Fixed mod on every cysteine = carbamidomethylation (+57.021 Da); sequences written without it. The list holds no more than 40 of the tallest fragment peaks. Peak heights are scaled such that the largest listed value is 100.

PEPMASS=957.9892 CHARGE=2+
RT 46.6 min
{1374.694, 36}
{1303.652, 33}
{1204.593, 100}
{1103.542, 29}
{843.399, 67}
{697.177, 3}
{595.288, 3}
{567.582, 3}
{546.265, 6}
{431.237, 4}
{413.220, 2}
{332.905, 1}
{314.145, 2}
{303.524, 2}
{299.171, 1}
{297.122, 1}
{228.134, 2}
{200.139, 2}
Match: NIANQAVTFIPAEDQAGR
Estimated confidence: 99%
Modifications: none
Molecular formula: C82H131N25O28
Calculated mass: 1913.9595 Da
Precursor mass error: +2.2 ppm
Bond coverage: 10 of 17
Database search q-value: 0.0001
From protein: Uncharacterized protein (CHLRE_06g261750v5, A0A2K3DMS8)
Species: Chlamydomonas reinhardtii
Labelled peaks: a2 at 200.139, b2 at 228.134, b3 at 299.171, internal-ANQ at 314.145, b4 at 413.220, y4 at 431.237, y5 at 546.265, b6-NH3 at 595.288, y8 at 843.399, y10 at 1103.542, y11 at 1204.593, y12 at 1303.652, y13 at 1374.694

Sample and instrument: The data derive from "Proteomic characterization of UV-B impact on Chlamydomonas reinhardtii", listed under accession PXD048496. This one is from Chlamydomonas reinhardtii. Sample details: material: cells, membrane-enriched pellet; treatment: control (UV-B blocked); time: 16 h; medium: High Salt Medium. The proteins had been digested by trypsin. Run on Q Exactive HF.